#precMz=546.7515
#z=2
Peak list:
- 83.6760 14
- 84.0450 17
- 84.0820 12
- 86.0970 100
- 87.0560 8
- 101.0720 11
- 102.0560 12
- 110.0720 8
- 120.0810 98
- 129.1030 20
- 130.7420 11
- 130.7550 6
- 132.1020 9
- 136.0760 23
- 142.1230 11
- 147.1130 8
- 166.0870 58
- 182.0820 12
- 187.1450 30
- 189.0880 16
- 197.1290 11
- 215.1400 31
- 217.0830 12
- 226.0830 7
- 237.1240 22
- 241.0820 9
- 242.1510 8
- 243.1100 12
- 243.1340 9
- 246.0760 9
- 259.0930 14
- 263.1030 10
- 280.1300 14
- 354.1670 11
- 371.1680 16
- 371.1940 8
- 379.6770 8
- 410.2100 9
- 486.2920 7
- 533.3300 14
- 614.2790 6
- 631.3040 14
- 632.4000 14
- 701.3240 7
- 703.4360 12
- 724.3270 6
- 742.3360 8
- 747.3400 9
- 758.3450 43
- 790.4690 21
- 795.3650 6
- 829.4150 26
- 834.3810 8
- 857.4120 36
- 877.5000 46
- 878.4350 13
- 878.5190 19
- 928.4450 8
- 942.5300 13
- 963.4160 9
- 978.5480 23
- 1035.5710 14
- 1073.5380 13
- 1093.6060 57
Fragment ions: y1 +F (166.0870), y2 +N (280.1300), b2 +EE (259.0930), b5 +LQN (614.2790), b6 +Q (742.3360), y2-17 (263.1030), b2-18 (241.0820), b3-18 (354.1670), b6-18 (724.3270), b7-18 (795.3650), a1 (102.0560), int QNQ (371.1680), int ELQ (371.1940), immonium E-18 (84.0450), immonium L/I (86.0970), immonium N (87.0560), immonium Q (101.0720), immonium F (120.0810)
First choice: EELQNQANF
Confidence: firm
Other candidates: none found
Modified residues: none
Mass error: +0.1 ppm
Bond coverage: 5 of 8
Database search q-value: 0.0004
From protein: E3 ubiquitin-protein ligase UBR4 (UBR4, Q5T4S7)
Residues: 1797-1805
Organism: Homo sapiens
Neutral mass: 1091.488 Da

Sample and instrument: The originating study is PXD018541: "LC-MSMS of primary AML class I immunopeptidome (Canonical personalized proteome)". Biological source: Homo sapiens. Sample conditions: material: xenograft tumor from NSG mouse; clinical group: acute myeloid leukemia; extract: MHC class I peptides. No digest: the peptides were measured without adding a protease. Instrument of acquisition: Q Exactive HF.